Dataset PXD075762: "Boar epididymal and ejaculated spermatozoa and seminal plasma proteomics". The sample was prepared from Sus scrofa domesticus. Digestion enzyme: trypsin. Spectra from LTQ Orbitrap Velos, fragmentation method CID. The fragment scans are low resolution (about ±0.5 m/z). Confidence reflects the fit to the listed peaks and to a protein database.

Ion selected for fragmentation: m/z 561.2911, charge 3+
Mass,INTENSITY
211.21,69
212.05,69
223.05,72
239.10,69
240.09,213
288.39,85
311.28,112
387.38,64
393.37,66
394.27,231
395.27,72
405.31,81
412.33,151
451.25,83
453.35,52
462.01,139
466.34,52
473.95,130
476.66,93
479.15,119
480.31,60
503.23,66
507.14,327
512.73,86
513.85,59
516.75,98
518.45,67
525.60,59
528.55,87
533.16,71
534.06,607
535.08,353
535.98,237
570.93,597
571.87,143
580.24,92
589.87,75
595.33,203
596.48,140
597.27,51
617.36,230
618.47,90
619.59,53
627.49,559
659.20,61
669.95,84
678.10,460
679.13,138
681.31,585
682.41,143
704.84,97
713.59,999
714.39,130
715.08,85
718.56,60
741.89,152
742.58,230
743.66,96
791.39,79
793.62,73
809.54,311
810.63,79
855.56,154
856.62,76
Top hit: QQATIAFLKTEM(+15.99)ER [99%]
Modified residues: oxidation on M12
Precursor error: +0.6 ppm
Matched intensity: 45%
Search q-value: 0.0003
Peak annotations:
ion	m/z
b2-18	239.10
b2-17	240.09
y6^2	405.31
y3	451.25
y7^2	462.01
y9^2	570.93
y4	580.24
b6-18	595.33
y10^2	627.49
y11^2	678.10
y5	681.31
y5 13C	682.41
y12^2	713.59
y6-18	791.39
y6	809.54
y6 13C	810.63